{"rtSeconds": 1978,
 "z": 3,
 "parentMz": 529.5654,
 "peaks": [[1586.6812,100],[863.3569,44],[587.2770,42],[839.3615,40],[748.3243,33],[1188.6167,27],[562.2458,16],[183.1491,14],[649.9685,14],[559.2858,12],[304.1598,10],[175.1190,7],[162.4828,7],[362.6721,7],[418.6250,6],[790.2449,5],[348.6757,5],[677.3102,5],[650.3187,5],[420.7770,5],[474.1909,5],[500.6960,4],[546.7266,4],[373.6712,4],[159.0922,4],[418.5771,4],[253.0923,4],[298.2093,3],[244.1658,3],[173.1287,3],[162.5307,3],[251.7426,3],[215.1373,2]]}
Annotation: {"175.1190": "y1 +R", "304.1598": "y2 +E", "562.2458": "y4 +EE", "748.3243": "y5 +W", "863.3569": "y6 +D", "474.1909": "b4", "587.2770": "b5 +I", "362.6721": "b6++ +H", "839.3615": "b7 +D", "559.2858": "a5", "1586.6812": "parent", "253.0923": "int(HD)", "159.0922": "imm(W)"}
Leading candidate: DRDSIHDWEEER
P(correct): 0.99
PTMs: none | Calculated monoisotopic mass: 1585.6757 Da | Share of listed intensity explained: 72% | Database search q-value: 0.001 | From protein: BCLAF1 and THRAP3 family member 3-like (LOC113066215, A0A6P6MCY0) | Specificity: one end was not made by the enzyme

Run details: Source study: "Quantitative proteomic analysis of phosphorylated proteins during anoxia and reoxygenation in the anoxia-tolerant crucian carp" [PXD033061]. The sample was obtained from Carassius carassius. The peptides result from digestion with trypsin. The peptides were measured on Q Exactive.